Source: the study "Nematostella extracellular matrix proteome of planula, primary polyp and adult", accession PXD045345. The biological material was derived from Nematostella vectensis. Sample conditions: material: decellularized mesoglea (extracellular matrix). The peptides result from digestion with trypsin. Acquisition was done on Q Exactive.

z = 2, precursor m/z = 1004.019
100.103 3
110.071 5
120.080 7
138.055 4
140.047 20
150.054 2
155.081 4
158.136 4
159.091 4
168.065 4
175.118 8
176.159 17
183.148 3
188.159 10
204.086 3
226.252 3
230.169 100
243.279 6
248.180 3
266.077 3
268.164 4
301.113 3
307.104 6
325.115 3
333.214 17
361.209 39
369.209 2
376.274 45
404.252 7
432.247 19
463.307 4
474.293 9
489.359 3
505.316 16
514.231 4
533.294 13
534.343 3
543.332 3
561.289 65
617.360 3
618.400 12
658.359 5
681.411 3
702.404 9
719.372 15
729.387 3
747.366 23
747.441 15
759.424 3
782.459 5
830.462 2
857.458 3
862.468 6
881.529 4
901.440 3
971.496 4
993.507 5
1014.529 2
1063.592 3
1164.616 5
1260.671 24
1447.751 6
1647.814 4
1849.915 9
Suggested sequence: [TMT6plex]-MAEWPGLMDQ[Deamidated]LEK[TMT6plex]
Certainty: high
Next best: none close
Modified residues: a TMT 6/10/11-plex tag on the N-terminus, deamidation on Q10 and a TMT 6/10/11-plex tag on K13
Intensity explained: 68%
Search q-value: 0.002
Precursor neutral mass: 2006.023 Da
Stretches of unproven order: P5-G6
Assignments: 230.17 -> tag ion, 561.29 -> b3, 376.27 -> y1, 361.21 -> b1, 1260.67 -> y9, 747.37 -> b4, 432.25 -> b2, 333.21 -> a1, 505.32 -> y2, 719.37 -> a4, 747.44 -> y4, 533.29 -> a3, 618.40 -> y3, 404.25 -> a2, 862.47 -> y5, 993.51 -> y6, 514.23 -> PGLMD internal, 268.16 -> PGL internal, 159.09 -> immonium W, 155.08 -> PG internal, 901.44 -> b6, 1014.53 -> b7